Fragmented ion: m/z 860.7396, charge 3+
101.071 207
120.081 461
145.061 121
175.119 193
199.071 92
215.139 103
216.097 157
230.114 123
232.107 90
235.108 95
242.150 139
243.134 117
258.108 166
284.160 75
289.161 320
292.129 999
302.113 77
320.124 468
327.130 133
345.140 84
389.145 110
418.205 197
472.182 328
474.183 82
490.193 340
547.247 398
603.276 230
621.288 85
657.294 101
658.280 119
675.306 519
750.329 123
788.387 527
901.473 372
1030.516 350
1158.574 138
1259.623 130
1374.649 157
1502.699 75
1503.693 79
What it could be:
  [Carbamidomethyl]-DFSTLESQLQDTQELLQEENR - 0.65
  D[Carbamidomethyl]FSTLESQLQDTQELLQEENR - 0.05
The peaks do not settle the modification site.
Measured neutral mass: 2579.197 Da
Labelled peaks (best match): {"175.119": "y1", "289.161": "y2", "418.205": "y3", "547.247": "y4", "675.306": "y5", "788.387": "y6", "901.473": "y7", "1030.516": "y8", "1158.574": "y9", "1259.623": "y10", "1374.649": "y11", "1502.699": "y12", "320.124": "b2", "621.288": "b5", "750.329": "b6", "657.294": "y5-H2O", "658.280": "y5-NH3", "302.113": "b2-H2O", "389.145": "b3-H2O", "490.193": "b4-H2O", "603.276": "b5-H2O", "145.061": "a1", "292.129": "a2", "215.139": "internal TL", "216.097": "internal SQ", "230.114": "internal TQ", "235.108": "internal FS", "242.150": "internal QL", "243.134": "internal LE", "258.108": "internal QE", "327.130": "internal ESQ-H2O", "345.140": "internal ESQ", "474.183": "internal DTQE", "101.071": "imm(Q)", "120.081": "imm(F)", "1503.693": "y12 isotope"}

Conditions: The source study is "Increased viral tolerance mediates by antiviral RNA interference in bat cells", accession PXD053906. Organism(s): Pteropus alecto. The study asks whether bat cells use antiviral RNA interference and how Dicer and pattern-recognition receptors such as RIG-I engage viral double-stranded RNA. Bat kidney cells (PaKi) were infected with Sindbis virus, and dsRNA-bound proteins were pulled down with the J2 anti-dsRNA antibody or control IgG, in triplicate, for proteomic comparison. Sample details: strain: PaKi (bat kidney cell line); material: cell lysate immunoprecipitate; treatment: Sindbis virus (SINV-GFP) infection; dose: MOI 0.5; time: 24 h post infection; extract: J2 anti-dsRNA antibody pull-down. Cleavage enzyme: trypsin. The measurements used Q Exactive HF as the mass spectrometer and HCD for fragmentation.